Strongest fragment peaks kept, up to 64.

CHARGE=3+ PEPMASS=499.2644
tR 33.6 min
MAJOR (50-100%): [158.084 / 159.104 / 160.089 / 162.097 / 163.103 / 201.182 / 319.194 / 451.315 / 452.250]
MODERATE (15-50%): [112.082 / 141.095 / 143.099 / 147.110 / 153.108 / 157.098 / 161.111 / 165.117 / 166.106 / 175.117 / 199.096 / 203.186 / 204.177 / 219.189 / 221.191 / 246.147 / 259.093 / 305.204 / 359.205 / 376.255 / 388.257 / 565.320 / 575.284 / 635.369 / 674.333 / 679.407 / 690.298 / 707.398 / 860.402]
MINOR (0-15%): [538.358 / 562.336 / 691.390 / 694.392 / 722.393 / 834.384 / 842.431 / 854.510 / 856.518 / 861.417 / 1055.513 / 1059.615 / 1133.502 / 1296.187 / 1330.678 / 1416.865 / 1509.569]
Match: [+304.2054]-M[+15.9949]IAAVDTDSPR
Reliability: high, 99%
Runners-up: none
PTMs: an iTRAQ 8-plex tag on the N-terminus and oxidation on M1 | Molecular formula: C55[13C]7H106N17[15N]O22S | Precursor mass error: +3.9 ppm | Bonds covered: 7 of 10 | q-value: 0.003
Identified fragments: 175.12 y1+; 359.21 y3+; 690.30 y6+; 860.40 y8+; 452.25 b1+; 565.32 b2+; 707.40 b4+; 679.41 a4+

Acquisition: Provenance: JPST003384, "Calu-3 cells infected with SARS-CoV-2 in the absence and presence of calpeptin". The sample was taken from Homo sapiens. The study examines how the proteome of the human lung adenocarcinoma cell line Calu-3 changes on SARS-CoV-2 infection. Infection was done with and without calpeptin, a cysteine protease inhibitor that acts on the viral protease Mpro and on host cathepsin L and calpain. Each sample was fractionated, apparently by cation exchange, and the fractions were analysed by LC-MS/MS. Recorded for this sample: strain: Calu-3; material: cells. Digestion was done with trypsin. The mass spectrometer was TripleTOF 5600.